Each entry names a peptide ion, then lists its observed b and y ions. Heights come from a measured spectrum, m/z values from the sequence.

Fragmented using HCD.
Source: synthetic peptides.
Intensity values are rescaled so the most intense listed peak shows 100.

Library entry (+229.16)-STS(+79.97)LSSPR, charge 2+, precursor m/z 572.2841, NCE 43
-----
peak 175.119 / 100 y1
peak 272.172 / 63 y2
peak 317.202 / 35 b1
peak 359.204 / 25 y3
peak 418.250 / 19 b2
peak 446.236 / 17 y4
peak 559.320 / 26 y5
-----

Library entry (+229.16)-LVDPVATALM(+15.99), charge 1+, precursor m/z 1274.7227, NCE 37
-----
peak 166.053 / 2 y1
peak 279.137 / 2 y2
peak 343.254 / 29 b1
peak 442.323 / 20 b2
peak 557.350 / 100 b3
peak 654.402 / 8 b4
peak 753.471 / 12 b5
peak 824.508 / 9 b6
peak 925.556 / 5 b7
peak 996.593 / 4 b8
peak 1109.677 / 1 b9
-----

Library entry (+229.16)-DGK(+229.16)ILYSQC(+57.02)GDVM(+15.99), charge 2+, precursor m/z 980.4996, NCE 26
-----
peak 166.053 / 6 y1
peak 265.122 / 5 y2
peak 345.197 / 23 b1
peak 437.170 / 2 y4
peak 574.858 / 5 b6++
peak 597.201 / 7 y5
peak 682.403 / 3 b8++
peak 725.259 / 3 y6
peak 759.477 / 2 b3
peak 762.418 / 10 b9++
peak 790.929 / 3 b10++
peak 812.291 / 6 y7
peak 848.442 / 100 b11++
peak 872.561 / 5 b4
peak 897.977 / 86 b12++
peak 975.355 / 3 y8
peak 985.645 / 7 b5
peak 1148.708 / 10 b6
peak 1363.799 / 4 b8
peak 1615.802 / 3 y12
-----

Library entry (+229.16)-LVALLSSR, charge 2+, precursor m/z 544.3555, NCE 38
-----
peak 175.119 / 100 y1
peak 262.151 / 9 y2
peak 343.254 / 48 b1
peak 349.183 / 6 y3
peak 442.323 / 32 b2
peak 462.267 / 7 y4
peak 513.360 / 57 b3
peak 575.351 / 7 y5
peak 626.444 / 84 b4
peak 646.388 / 32 y6
peak 739.528 / 38 b5
peak 745.457 / 52 y7
peak 826.560 / 15 b6
-----

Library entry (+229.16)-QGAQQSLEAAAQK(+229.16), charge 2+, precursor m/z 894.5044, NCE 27
-----
peak 358.229 / 70 b1
peak 376.276 / 65 y1
peak 415.250 / 15 b2
peak 486.287 / 47 b3
peak 504.334 / 51 y2
peak 575.371 / 68 y3
peak 614.346 / 58 b4
peak 646.409 / 51 y4
peak 717.446 / 100 y5
peak 742.405 / 54 b5
peak 829.437 / 43 b6
peak 846.488 / 71 y6
peak 942.521 / 48 b7
peak 959.572 / 37 y7
peak 1046.604 / 57 y8
peak 1071.563 / 79 b8
peak 1142.600 / 43 b9
peak 1174.663 / 28 y9
peak 1213.637 / 53 b10
peak 1284.675 / 33 b11
peak 1302.721 / 29 y10
peak 1412.733 / 32 b12
peak 1430.780 / 49 y12
-----

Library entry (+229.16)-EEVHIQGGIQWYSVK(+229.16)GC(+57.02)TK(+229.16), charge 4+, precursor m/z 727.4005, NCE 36
-----
peak 359.213 / 6 b1
peak 362.695 / 100 b4++
peak 376.276 / 38 y1
peak 419.237 / 16 b5++
peak 477.323 / 6 y2
peak 483.266 / 27 b6++
peak 488.255 / 26 b2
peak 511.777 / 9 b7++
peak 526.320 / 17 y5++
peak 540.288 / 41 b8++
peak 575.855 / 9 y6++
peak 587.324 / 69 b3
peak 596.830 / 15 b9++
peak 619.371 / 30 y7++
peak 637.354 / 4 y3
peak 660.859 / 20 b10++
peak 694.376 / 27 y4
peak 700.902 / 45 y8++
peak 724.383 / 54 b4
peak 728.406 / 4 y15+++
peak 753.899 / 3 b11++
peak 774.093 / 4 y16+++
peak 793.942 / 55 y9++
peak 837.467 / 21 b5
peak 857.971 / 48 y10++
peak 914.513 / 10 y11++
peak 943.024 / 14 y12++
peak 965.525 / 5 b6
peak 971.535 / 58 y13++
peak 1035.564 / 31 y14++
peak 1051.633 / 7 y5
peak 1079.568 / 7 b8
peak 1092.106 / 7 y15++
peak 1237.734 / 11 y7
peak 1400.797 / 7 y8
-----

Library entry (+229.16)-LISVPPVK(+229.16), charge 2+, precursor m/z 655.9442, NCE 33
-----
peak 335.228 / 3 y4++
peak 343.254 / 23 b1
peak 376.276 / 12 y1
peak 456.338 / 16 b2
peak 543.370 / 27 b3
peak 572.397 / 10 y3
peak 642.439 / 45 b4
peak 669.450 / 100 y4
peak 739.492 / 1 b5
peak 768.518 / 5 y5
peak 855.550 / 10 y6
peak 935.613 / 2 b7
peak 968.634 / 8 y7
-----

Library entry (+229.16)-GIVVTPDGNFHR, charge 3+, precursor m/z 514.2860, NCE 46
-----
peak 175.119 / 28 y1
peak 287.192 / 31 b1
peak 312.178 / 7 y2
peak 400.276 / 100 b2
peak 459.246 / 4 y3
peak 499.344 / 99 b3
peak 573.289 / 2 y4
peak 598.413 / 19 b4
peak 630.311 / 28 y5
peak 699.460 / 2 b5
peak 745.338 / 14 y6
peak 842.390 / 11 y7
-----

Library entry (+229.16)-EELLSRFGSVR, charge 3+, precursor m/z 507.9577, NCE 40
-----
peak 175.119 / 90 y1
peak 274.187 / 4 y2
peak 283.158 / 3 y5++
peak 359.213 / 23 b1
peak 361.219 / 7 y3
peak 418.241 / 37 y4
peak 461.267 / 7 y8++
peak 479.282 / 8 b6++
peak 488.255 / 100 b2
peak 517.809 / 18 y9++
peak 565.309 / 51 y5
peak 581.327 / 5 b8++
peak 582.330 / 19 y10++
peak 601.339 / 77 b3
peak 624.843 / 26 b9++
peak 674.377 / 16 b10++
peak 714.424 / 23 b4
peak 801.456 / 10 b5
-----

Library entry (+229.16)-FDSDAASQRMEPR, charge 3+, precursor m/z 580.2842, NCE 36
-----
peak 175.119 / 17 y1
peak 272.172 / 100 y2
peak 377.239 / 3 b1
peak 401.214 / 2 y3
peak 492.266 / 10 b2
peak 523.264 / 34 y9++
peak 532.255 / 6 y4
peak 579.298 / 3 b3
peak 604.299 / 10 b9++
peak 624.294 / 9 y11++
peak 669.819 / 4 b10++
peak 681.807 / 3 y12++
peak 694.325 / 28 b4
peak 734.340 / 39 b11++
peak 765.362 / 9 b5
peak 782.867 / 3 b12++
peak 836.399 / 4 b6
peak 923.431 / 1 b7
-----

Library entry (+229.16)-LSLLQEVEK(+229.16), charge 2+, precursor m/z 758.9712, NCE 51
-----
peak 343.254 / 75 b1
peak 376.276 / 20 y1
peak 430.286 / 100 b2
peak 505.318 / 9 y2
peak 543.370 / 39 b3
peak 604.387 / 5 y3
peak 656.454 / 15 b4
peak 733.429 / 2 y4
peak 784.513 / 6 b5
peak 913.556 / 2 b6
-----